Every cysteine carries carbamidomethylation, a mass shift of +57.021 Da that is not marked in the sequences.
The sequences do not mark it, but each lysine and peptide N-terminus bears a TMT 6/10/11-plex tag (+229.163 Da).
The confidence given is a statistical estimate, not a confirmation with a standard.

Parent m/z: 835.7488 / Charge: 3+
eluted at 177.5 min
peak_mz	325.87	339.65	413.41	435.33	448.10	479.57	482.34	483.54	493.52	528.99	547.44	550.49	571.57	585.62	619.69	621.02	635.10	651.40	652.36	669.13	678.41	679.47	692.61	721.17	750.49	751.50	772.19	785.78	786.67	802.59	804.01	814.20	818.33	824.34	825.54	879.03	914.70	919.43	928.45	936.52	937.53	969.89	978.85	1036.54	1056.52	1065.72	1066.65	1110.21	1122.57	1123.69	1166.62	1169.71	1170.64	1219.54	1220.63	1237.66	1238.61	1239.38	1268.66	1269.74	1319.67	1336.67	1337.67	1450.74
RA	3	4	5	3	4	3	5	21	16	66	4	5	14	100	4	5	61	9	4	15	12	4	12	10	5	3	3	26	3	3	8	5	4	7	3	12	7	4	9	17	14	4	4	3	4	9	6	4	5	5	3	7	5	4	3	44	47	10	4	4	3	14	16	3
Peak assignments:
435.33,y3
550.49,y4
651.40,y5
750.49,y6
936.52,y8
1065.72,y9
1122.57,y10
1237.66,y11
1336.67,y12
669.13,y12^2+
914.70,y16^2+
482.34,b2
678.41,b4
413.41,b5^2+
493.52,b6^2+
1056.52,b7
528.99,b7^2+
1169.71,b8
585.62,b8^2+
1268.66,b9
635.10,b9^2+
692.61,b10^2+
785.78,b12^2+
1319.67,y12-NH3
721.17,b11^2+ or y19^3+
652.36,y5 13C
679.47,b4 13C
751.50,y6 13C
1066.65,y9 13C
1170.64,b8 13C
Likeliest peptide: DHPVFCALVN[Deamidated]GEGEVTDFLR
Est. probability: 98%
Close rivals: n/a
Modified residues: deamidation on N10
Theoretical neutral mass: 2504.2209 Da
Mass error: +1.5 ppm
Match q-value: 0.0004
Protein's organism: Homo sapiens
Precursor neutral mass: 2504.225 Da

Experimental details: Species: Homo sapiens. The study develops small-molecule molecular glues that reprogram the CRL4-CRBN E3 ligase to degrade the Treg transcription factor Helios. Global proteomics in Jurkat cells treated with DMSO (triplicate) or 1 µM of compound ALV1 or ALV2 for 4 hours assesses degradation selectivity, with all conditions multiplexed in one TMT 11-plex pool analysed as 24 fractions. Recorded for this sample: run type: fraction series; strain: Jurkat; material: cells; health: T-cell acute lymphoblastic leukemia cell line; time: 4 hours; tmt channels: vehicle (DMSO) x3, ALV1 1 µM, ALV2 1 µM; fraction: 22. Proteolysis was carried out with trypsin. Which instrument and fragmentation? Orbitrap Fusion Lumos and CID. Fragments were measured at unit resolution, so match them within 0.5 m/z.